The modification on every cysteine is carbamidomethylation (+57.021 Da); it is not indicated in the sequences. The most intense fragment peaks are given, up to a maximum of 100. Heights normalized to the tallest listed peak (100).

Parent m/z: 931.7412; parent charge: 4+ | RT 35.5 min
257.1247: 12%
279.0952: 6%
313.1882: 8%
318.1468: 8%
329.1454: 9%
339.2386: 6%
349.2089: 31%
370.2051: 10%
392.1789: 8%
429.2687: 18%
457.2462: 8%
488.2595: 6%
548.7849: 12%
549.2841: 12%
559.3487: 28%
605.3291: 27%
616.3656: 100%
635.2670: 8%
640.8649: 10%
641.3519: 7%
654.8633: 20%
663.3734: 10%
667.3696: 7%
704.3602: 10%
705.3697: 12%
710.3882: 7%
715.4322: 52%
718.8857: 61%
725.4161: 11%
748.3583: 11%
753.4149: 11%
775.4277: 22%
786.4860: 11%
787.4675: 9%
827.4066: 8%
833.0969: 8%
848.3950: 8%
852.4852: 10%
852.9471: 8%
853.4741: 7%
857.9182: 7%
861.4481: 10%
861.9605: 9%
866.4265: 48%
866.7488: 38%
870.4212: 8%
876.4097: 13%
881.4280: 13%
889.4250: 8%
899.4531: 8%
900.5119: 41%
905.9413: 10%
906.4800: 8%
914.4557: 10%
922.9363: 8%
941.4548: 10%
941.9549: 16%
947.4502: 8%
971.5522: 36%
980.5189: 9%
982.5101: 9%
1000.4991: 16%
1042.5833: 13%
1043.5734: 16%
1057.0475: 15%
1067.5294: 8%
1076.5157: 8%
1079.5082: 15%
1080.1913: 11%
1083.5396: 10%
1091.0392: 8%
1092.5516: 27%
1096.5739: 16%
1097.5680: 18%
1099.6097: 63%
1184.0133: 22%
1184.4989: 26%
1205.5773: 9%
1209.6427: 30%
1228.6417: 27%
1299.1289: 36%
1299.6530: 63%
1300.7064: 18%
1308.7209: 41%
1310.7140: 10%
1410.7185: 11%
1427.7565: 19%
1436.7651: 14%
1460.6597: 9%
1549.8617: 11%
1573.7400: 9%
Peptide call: IAGQSPLKEGDLVQIGDYDLALQAEGAANAVGPITTK (99%)
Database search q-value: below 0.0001; Organism: Myxococcus xanthus; Precursor neutral mass: 3722.936 Da
Fragment matches:
mz,ion
349.21,y3
559.35,y5
616.37,y6
715.43,y7
786.49,y8
900.51,y9
971.55,y10
1042.58,y11
1099.61,y12
1228.64,y13
1427.76,y15
370.21,b4
457.25,b5
667.37,b7
1096.57,b11
548.78,b11++
1209.64,b12
605.33,b12++
1308.72,b13
654.86,b13++
1436.77,b14
718.89,b14++
1549.86,b15
775.43,b15++
861.45,b17++
1000.50,b19++
1057.05,b20++
1092.55,b21++
641.35,y14-H2O++
1410.72,y15-NH3
705.37,y15-H2O++
710.39,b14-NH3++
852.95,b17-NH3++
1083.54,b21-H2O++
257.12,internal AGQ
279.10,internal DY
313.19,internal ALQ
329.15,internal QAE
339.24,internal PLK
392.18,internal YDL
549.28,b11++ M+1
1097.57,b11 M+1

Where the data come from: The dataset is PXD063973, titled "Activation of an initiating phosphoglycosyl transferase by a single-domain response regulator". Species sampled: Myxococcus xanthus DK 1622. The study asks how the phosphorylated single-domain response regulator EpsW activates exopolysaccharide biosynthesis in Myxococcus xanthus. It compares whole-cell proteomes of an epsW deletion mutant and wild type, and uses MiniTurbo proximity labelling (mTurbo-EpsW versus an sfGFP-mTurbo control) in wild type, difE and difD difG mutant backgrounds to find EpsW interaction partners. The sample: strain: DK1622 background; material: cells. Proteins were digested with trypsin. Setup: Orbitrap Exploris 480, HCD.